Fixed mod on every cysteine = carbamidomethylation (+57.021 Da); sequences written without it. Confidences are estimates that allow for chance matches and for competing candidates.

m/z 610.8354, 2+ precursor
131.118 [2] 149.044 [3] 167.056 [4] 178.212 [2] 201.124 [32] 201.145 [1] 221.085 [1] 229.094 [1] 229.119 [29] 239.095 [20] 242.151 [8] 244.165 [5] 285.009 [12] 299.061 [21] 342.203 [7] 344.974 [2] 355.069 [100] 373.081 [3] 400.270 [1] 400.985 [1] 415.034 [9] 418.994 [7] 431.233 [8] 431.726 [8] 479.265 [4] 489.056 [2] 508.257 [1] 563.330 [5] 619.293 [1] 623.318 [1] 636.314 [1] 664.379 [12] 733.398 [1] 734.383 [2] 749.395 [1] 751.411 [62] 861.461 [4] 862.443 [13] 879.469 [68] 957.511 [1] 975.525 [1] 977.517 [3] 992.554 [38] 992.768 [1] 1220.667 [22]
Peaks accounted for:
- 244.165: y2 +PK
- 400.270: y3 +R
- 563.330: y4 +Y
- 664.379: y5 +T
- 751.411: y6 +S
- 879.469: y7 +Q
- 992.554: y8 +I
- 229.119: b2 +DI
- 342.203: b3 +I
- 733.398: y6-H2O
- 734.383: y6-NH3
- 861.461: y7-H2O
- 862.443: y7-NH3
- 431.233: y7-H2O++
- 431.726: y7-NH3++
- 975.525: y8-NH3
- 201.124: a2
- 1220.667: precursor
- 242.151: int(IQ)
Peptide: DIIQSTYRPK
Est. probability: 99%
Formula: C54H89N15O17
Precursor error: +0.1 ppm
Matched intensity: 61%
Backbone bonds with an ion: 7 of 9
Protein match: Protein FAM98A (LOC113505056, A0A7E5WRW4)
Species: Trichoplusia ni
Order taken from the database: D1-I2, P9-K10

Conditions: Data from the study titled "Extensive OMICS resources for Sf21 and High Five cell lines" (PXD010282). Species listed for the study: Spodoptera frugiperda and Trichoplusia ni. Experimental condition: strain: High Five; material: cells; extract: tryptic peptides, high pH reversed-phase prefractionated; method: MaxQuant Andromeda peak list, HCD FTMS. Digest: trypsin. Fragment m/z values are singly charged equivalents where a charge could be assigned, and as recorded otherwise.